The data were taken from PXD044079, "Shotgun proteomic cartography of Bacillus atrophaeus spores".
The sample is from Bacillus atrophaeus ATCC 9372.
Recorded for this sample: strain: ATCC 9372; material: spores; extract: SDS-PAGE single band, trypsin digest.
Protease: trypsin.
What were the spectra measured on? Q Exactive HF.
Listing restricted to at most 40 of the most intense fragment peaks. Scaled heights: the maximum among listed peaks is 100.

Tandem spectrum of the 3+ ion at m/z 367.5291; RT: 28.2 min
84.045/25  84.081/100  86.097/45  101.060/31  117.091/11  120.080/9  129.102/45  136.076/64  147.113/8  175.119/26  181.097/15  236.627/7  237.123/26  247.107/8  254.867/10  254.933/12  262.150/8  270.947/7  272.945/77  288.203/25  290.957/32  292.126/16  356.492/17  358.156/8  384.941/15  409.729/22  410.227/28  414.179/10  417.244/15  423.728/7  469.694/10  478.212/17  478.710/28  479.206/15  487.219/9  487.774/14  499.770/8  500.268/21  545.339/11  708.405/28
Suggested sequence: TYQYKEIR
Estimated confidence: 99%
Mods: none; Formula: C50H77N13O15; Bonds covered: 6 of 7; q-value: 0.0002; Source protein: Histidine--tRNA ligase (hisS, A0ABM5LZI4); Location: 33-40; Neutral mass: 1099.565 Da; Order not shown by the fragments: Y2-Q3
Peak labels:
* 175.119 = y1
* 288.203 = y2
* 417.244 = y3
* 545.339 = y4
* 708.405 = y5
* 500.268 = y7 2+
* 409.729 = y6-H2O 2+
* 410.227 = y6-NH3 2+
* 247.107 = b2-H2O
* 237.123 = a2
* 84.045 = Imm-E-H2O
* 84.081 = Imm-K-NH3
* 86.097 = Imm-L/I
* 136.076 = Imm-Y